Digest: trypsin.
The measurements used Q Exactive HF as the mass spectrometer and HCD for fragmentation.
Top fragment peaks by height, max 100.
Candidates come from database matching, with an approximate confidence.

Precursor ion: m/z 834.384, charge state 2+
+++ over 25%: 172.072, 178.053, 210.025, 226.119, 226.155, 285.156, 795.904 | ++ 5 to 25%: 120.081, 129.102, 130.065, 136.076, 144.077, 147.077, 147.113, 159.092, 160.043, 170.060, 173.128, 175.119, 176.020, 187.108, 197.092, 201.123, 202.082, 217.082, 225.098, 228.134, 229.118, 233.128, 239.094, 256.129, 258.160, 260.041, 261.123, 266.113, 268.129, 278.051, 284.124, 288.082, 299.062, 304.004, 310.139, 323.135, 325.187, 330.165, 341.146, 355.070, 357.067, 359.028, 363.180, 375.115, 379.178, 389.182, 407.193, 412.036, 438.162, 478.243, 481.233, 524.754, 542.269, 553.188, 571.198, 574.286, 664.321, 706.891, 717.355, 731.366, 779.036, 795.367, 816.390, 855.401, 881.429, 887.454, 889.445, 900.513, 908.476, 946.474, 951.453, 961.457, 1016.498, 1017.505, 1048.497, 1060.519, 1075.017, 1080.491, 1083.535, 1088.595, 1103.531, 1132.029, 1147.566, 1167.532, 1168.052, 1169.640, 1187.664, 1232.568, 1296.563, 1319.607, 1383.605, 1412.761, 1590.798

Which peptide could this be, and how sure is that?
NGLSESEGVMWVGM[Oxidation]R
Estimated confidence: very strong, 98%

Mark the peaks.
y1 at 175.119 | y3 at 379.178 | y4 at 478.243 | y5 at 664.321 | y6 at 795.367 | y8 at 951.453 | y9 at 1080.491 | y10 at 1167.532 | y11 at 1296.563 | y12 at 1383.605 | b2 at 172.072 | b3 at 285.156 | y6-CH4SO at 731.366 | y8-CH4SO at 887.454 | y9-CH4SO at 1016.498 | y10-CH4SO at 1103.531 | y11-CH4SO at 1232.568 | y12-CH4SO at 1319.607 | b3-NH3 at 268.129 | a2 at 144.077 | Imm-W at 159.092 | y9-CH4SO isotope at 1017.505

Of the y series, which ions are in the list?
y1, y3, y4, y5, y6, y8, y9, y10, y11 and y12.